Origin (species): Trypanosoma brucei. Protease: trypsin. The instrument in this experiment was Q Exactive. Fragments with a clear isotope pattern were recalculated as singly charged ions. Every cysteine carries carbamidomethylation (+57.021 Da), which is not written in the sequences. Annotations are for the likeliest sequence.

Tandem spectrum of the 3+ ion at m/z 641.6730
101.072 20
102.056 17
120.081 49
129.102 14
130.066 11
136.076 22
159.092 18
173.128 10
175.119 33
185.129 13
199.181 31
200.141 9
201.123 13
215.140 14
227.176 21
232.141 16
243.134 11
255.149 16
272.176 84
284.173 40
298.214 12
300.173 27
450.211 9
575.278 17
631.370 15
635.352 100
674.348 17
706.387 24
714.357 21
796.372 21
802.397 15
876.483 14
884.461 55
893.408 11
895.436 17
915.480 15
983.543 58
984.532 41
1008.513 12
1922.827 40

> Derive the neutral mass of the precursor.
1921.997 Da, i.e. (m/z − 1.00728) × 3.

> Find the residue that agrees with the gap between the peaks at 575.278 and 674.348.
Gap: 99.070 | Match: valine (V) | Residue mass: 99.068

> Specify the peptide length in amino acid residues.
Residue count: 17.

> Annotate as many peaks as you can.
[(175.119, "y1 +R"), (232.141, "y2 +G"), (575.278, "y5 +LDD"), (674.348, "y6 +V"), (802.397, "y7 +Q"), (915.480, "y8 +L"), (796.372, "b7"), (895.436, "b8 +V"), (1008.513, "b9 +L"), (101.072, "imm Q"), (136.076, "imm Y")]

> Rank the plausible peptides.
{"AHPNVYNVLLQVLDDGR": "almost certain, 99%"}

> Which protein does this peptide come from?
Heat shock protein 100 (HSP100, P31543), residues 680 to 696.

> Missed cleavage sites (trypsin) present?
No site was missed.